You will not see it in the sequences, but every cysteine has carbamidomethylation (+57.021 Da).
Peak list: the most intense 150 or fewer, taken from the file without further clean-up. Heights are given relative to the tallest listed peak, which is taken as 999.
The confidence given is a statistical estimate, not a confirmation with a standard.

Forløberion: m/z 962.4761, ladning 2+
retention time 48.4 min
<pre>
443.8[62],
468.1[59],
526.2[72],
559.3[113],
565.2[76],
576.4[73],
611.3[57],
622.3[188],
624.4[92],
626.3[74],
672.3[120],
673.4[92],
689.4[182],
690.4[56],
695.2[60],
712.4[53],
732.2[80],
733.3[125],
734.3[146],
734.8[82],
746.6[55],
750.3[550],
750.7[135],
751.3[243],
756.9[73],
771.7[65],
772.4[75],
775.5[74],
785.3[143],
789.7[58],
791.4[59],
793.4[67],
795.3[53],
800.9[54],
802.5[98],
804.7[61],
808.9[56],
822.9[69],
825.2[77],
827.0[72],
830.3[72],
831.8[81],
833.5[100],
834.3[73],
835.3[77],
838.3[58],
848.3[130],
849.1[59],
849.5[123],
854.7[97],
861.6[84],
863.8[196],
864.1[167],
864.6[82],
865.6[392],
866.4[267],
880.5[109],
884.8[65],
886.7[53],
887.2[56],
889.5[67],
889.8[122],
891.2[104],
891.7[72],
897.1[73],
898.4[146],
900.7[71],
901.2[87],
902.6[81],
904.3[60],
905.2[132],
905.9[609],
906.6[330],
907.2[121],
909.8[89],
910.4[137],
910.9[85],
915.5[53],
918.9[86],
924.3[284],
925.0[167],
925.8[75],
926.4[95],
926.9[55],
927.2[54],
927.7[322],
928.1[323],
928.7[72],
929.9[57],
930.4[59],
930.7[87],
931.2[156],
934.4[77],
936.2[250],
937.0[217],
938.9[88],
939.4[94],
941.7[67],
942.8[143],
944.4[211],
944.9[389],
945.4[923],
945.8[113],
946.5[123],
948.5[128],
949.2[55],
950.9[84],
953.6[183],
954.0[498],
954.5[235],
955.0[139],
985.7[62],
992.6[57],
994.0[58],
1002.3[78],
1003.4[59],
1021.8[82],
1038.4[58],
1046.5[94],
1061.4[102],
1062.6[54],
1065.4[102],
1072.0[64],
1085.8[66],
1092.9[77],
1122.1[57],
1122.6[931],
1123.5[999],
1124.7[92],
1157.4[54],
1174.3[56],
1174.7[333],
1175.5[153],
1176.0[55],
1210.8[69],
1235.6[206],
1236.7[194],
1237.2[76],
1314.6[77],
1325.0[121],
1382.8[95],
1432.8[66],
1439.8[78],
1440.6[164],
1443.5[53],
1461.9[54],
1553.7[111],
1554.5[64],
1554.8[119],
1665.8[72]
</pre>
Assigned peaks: 565.2 is y5+; 622.3 is y6+; 672.3 is b6-NH3+; 689.4 is b6+; 690.4 is b6+ isotope; 750.3 is y7+; 802.5 is b7+; 865.6 is y8+; 866.4 is y8+ isotope; 905.9 is y17++; 953.6 is precursor-H2O++; 1065.4 is y10+; 1122.6 is y11+; 1174.7 is b11+; 1175.5 is b11+ isotope; 1235.6 is y12+; 1236.7 is y12+ isotope; 1382.8 is y13+; 1439.8 is y14+; 1553.7 is y15+; 1665.8 is y16-NH3+
Likeliest peptide: [Acetyl]-AKENGFIGSIDQGTTSTR
Probability correct: 0.99
Modified residues: acetylation on the N-terminus | Molecular formula: C80H130N24O31 | Theoretical neutral mass: 1922.9334 Da | Precursor mass error: +2.2 ppm | Matched intensity: 25% | Backbone bonds with an ion: 11 of 17 | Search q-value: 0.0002

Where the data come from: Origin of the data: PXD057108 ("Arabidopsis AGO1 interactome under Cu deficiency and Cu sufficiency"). The biological source of the sample is Arabidopsis thaliana. Seedlings grown 12 days on Cu-sufficient or Cu-deficient plates; TST-AGO1 complexes purified on Strep-Tactin XT; short SDS-PAGE, in-gel trypsin digestion, C18 desalting; nanoLC C18 60 min gradient, Orbitrap Fusion positive DDA Top50 with CID ion-trap MS/MS. Recorded for this sample: strain: Col-0; material: seedlings; time: 12 days growth; extract: Strep-Tactin affinity purification of TST-AGO1 complexes. The protein sample was treated with trypsin for digestion. The measurements used Orbitrap Fusion as the mass spectrometer and CID for fragmentation. Fragment m/z values are accurate only to about 0.5.